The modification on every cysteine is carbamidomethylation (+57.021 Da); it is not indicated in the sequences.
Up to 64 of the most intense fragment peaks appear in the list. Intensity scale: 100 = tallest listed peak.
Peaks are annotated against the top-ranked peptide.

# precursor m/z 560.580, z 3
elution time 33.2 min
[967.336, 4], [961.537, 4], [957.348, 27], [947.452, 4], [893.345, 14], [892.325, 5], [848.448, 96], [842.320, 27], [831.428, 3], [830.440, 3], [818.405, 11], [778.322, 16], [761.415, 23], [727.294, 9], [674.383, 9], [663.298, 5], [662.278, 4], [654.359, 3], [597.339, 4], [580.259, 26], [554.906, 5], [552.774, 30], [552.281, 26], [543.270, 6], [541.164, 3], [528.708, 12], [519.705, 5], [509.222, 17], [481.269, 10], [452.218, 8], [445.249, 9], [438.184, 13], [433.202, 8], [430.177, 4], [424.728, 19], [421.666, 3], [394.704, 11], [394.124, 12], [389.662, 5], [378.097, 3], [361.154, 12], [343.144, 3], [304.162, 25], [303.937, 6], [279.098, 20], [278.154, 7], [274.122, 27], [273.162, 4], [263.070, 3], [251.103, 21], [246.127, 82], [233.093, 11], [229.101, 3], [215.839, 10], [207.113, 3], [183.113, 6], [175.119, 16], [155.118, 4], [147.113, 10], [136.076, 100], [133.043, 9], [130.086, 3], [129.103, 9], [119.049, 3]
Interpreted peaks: [(175.119, "y1 +R"), (273.162, "y4^2 +VRD"), (394.704, "y6^2 +NE"), (452.218, "y7^2 +D"), (662.278, "b5"), (892.325, "b7 +DD"), (554.906, "precursor-NH3^3"), (133.043, "C(cam) immonium")]
Top hit: RCVMDDDNEVRDR
Match confidence: probable, 90%
Mods: only the fixed ones; Matched intensity: 7%; Backbone bonds with an ion: 5 of 12; Source protein: Coatomer subunit gamma-1 (Copg1, Q9QZE5); Location: 515-527; Residues whose order the peaks leave open: R1-D5, N8-E9, V10-D12
Likely also present: YDDM(ox)AACMK (2+, m/z 560.71): y1 147.113, y2 278.154, b2 279.098, b3 394.124, y3 438.184, y4 509.222, b4 541.164, y5 580.259, y6 727.294, y7 842.320, y8 957.348

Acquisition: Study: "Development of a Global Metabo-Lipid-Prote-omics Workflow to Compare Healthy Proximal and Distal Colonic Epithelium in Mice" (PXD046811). The specimen is from Mus musculus. The sample: genotype: wild type; health: healthy. The protease used was trypsin. The fragmentation method was HCD, and the measurements were made on Q Exactive HF-X.